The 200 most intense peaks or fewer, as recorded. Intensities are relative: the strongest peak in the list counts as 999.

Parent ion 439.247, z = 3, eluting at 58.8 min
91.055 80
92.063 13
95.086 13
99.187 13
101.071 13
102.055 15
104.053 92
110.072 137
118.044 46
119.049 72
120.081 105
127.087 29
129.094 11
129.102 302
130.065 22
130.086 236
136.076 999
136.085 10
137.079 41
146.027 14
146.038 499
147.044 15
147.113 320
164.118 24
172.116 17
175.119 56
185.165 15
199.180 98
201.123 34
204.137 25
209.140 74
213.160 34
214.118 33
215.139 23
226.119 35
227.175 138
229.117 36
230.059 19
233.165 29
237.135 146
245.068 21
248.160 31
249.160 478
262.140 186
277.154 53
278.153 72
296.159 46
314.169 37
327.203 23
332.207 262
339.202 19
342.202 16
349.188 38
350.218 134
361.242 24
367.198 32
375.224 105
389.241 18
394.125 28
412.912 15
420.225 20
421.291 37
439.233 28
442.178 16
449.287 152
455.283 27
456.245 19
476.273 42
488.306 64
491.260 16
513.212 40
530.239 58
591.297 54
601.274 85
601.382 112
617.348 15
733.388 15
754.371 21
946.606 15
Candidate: HVLVIYDDLTK
Est. probability: 0.99
Close rivals: none found
Chemical formula: C61H98N14O18; Matched intensity: 58%; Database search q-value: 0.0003; Protein match: ATP synthase subunit alpha (atpA, A0A0B6AST7); Taxon: Priestia megaterium; Observed mass: 1314.719 Da
Explained peaks: 136.076 is imm. Y; 249.160 is int(IY-CO); 147.113 is y1; 129.102 is y1-H2O; 332.207 is b3-H2O; 130.086 is y1-NH3; 449.287 is b4; 237.135 is b2; 110.072 is imm. H; 350.218 is b3; 209.140 is a2; 591.297 is y5; 277.154 is int(IY); 476.273 is y4; 137.079 is imm. Y 13C; 421.291 is a4; 229.117 is int(DL); 213.160 is int(VL); 201.123 is int(DL-CO); 248.160 is y2; 394.125 is int(YDD); 361.242 is y3; 215.139 is int(LT); 185.165 is int(VL-CO)

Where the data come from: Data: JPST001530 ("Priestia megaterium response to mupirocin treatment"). Organism of origin: Priestia megaterium NBRC 15308 = ATCC 14581. Sample details: strain: NBRC 15308 (ATCC 14581). The enzyme used for digestion was trypsin. Run on Q Exactive.